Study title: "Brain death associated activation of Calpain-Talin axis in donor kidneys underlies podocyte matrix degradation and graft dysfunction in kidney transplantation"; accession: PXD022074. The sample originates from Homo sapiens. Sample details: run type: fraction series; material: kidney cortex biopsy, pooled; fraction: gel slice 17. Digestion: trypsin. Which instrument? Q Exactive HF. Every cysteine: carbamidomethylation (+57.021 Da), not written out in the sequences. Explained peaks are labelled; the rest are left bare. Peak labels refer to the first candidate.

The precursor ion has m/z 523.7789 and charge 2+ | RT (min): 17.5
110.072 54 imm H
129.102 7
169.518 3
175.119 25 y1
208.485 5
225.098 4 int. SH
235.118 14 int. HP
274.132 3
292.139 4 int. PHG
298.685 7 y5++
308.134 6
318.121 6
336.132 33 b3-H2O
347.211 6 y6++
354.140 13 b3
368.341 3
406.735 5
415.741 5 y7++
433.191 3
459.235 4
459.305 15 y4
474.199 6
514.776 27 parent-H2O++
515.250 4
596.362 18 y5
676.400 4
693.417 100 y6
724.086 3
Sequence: ESHPHGVKR, probability 99%
PTMs: none; Intensity explained: 84%; Backbone bonds with an ion: 5 of 8; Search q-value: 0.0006; Organism: Homo sapiens; Precursor neutral mass: 1045.543 Da